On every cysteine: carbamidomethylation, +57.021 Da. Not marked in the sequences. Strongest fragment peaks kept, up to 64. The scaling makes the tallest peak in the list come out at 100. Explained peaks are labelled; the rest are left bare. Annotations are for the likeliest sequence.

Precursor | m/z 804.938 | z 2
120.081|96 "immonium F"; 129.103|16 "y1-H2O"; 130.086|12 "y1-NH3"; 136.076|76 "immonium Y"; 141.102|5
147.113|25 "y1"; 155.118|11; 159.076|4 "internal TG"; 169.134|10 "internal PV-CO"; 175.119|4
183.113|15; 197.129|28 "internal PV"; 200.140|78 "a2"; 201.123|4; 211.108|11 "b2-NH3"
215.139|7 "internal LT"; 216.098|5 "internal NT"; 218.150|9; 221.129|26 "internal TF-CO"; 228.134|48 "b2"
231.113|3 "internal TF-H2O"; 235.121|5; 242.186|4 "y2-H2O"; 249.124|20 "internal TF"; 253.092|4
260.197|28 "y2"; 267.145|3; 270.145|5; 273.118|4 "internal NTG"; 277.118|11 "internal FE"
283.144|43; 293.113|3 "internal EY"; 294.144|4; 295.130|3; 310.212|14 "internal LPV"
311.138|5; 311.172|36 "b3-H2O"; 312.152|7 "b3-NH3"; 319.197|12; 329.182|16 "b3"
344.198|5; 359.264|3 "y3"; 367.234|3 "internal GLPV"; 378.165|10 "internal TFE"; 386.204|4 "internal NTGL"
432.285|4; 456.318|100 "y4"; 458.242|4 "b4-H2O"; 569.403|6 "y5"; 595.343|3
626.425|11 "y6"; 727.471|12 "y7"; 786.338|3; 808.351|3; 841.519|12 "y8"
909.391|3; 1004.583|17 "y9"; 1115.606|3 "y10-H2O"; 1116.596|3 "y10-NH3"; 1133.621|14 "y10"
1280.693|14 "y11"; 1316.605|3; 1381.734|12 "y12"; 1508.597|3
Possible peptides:
  NLTFEYNTGLPVIK (prob. 99%)
Formula: C75H117N17O22 | Share of listed intensity explained: 84% | Cleavages seen: 12 of 13 | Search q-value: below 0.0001 | Order taken from the database: N1-L2
Likely co-fragmented peptide: FYGTFDLDHSENFDEYLTAK [z=3] - y2 218.150, b2 311.138, y3 319.197, y4 432.285, y5 595.343, y11 1316.605

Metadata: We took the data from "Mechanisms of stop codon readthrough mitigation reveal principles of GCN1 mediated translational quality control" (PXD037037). Organisms in this study: Caenorhabditis elegans and Homo sapiens. The enzyme used for digestion was trypsin. Fragmentation was carried out by HCD, with Q Exactive HF as the instrument.